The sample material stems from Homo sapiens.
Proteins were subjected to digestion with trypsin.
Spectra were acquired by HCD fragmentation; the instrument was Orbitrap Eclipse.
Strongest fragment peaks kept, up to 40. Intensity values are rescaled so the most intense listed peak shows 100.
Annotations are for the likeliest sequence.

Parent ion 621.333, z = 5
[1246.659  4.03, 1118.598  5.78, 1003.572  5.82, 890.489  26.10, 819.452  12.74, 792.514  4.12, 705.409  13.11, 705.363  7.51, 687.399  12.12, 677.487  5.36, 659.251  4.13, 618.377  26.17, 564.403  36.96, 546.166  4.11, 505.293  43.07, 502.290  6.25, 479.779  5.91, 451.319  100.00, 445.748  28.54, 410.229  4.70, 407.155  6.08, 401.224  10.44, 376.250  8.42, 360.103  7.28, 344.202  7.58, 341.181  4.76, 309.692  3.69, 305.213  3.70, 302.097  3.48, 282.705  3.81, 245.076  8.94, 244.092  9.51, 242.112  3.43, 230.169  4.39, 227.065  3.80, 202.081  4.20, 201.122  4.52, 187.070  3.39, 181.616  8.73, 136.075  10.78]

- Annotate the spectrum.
  451.319 [y1], 564.403 [y2], 282.705 [y2^2+], 677.487 [y3], 792.514 [y4], 376.250 [b1], 505.293 [b2], 618.377 [b3], 705.409 [b4], 819.452 [b5], 890.489 [b6], 1003.572 [b7], 1118.598 [b8], 1246.659 [b9], 687.399 [b4-H2O], 187.070 [int(GE)], 201.122 [int(IS)], 202.081 [int(SN)], 227.065 [int(ED-H2O)], 244.092 [int(DQ)], 245.076 [int(ED)], 302.097 [int(GED)], 360.103 [int(DED)], 407.155 [int(DQY)], 136.075 [Y immonium], 305.213 [intact tag]

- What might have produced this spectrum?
  [TMTpro]-AEISNAIDQYVTGTIGEDEDLIK[TMTpro] - near certain

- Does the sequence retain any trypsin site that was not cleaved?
  Zero missed sites.

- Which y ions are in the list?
  y1, y2, y3 and y4.

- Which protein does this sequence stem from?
  Bifunctional purine biosynthesis protein ATIC (ATIC, P31939), residues 485 to 507.